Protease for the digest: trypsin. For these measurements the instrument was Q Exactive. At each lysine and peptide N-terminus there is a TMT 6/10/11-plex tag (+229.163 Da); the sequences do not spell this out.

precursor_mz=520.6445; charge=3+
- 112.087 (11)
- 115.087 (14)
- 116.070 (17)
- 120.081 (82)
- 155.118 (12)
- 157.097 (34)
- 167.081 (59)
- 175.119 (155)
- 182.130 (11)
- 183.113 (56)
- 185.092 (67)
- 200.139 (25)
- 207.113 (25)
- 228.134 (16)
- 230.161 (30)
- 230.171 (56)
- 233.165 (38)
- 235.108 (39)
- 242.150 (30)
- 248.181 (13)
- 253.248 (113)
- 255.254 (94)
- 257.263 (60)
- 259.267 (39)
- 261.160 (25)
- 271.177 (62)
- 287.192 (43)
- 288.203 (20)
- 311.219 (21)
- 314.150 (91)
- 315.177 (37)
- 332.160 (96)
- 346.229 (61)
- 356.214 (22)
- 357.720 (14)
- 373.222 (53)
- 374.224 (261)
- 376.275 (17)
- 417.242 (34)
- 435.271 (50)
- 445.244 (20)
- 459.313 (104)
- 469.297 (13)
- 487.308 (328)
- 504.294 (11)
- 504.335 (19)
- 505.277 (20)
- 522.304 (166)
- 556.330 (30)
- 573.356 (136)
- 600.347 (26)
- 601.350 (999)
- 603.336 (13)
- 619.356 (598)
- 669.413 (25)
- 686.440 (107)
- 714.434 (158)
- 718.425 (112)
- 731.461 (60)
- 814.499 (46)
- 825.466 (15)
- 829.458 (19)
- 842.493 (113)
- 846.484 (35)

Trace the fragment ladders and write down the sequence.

Precursor at m/z 520.6445 and 3+, hence neutral mass 1558.912 Da.

The y ions, taken from the C-terminus, build up from water plus a proton (19.018):
y1 175.119: +156.101 = R
y2 288.203: +113.084 = L/I
y3 435.271: +147.068 = F
y4 522.304: +87.033 = S
y5 619.356: +97.052 = P
y6 718.425: +99.069 = V
y7 846.484: +128.059 = Q
The whole peptide (MH+) lies 713.43 above the last y ion, matching a gap (residues unknown)

Starting from a proton (1.007), the b series reads from the N-terminus:
b1 287.192: +286.185 = G with the terminal +229.16
b2 374.224: +87.032 = S
b3 487.308: +113.084 = L/I
b4 601.350: +114.042 = N
b5 714.434: +113.084 = L/I
b6 842.493: +128.059 = Q

It matches GSLNLQVPSFLR, which is 1558.903 Da by calculation. These steps cannot tell L from I.

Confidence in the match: 99%
Ion assignments: 175.119 [y1], 288.203 [y2], 435.271 [y3], 522.304 [y4], 619.356 [y5], 718.425 [y6], 846.484 [y7], 287.192 [b1], 374.224 [b2], 487.308 [b3], 601.350 [b4], 714.434 [b5], 842.493 [b6], 271.177 [y2-NH3], 504.294 [y4-H2O], 505.277 [y4-NH3], 829.458 [y7-NH3], 356.214 [b2-H2O], 469.297 [b3-H2O], 825.466 [b6-NH3], 346.229 [a2], 459.313 [a3], 573.356 [a4], 686.440 [a5], 814.499 [a6], 157.097 [int PS-CO], 167.081 [int PS-H2O], 185.092 [int PS], 200.139 [int LN-CO], 207.113 [int SF-CO], 228.134 [int LN], 233.165 [int FL-CO], 235.108 [int SF], 242.150 [int LQ], 261.160 [int FL], 314.150 [int PSF-H2O], 332.160 [int PSF], 445.244 [int PSFL], 112.087 [R-NH3 immonium], 120.081 [F immonium], 230.171 [tag ion]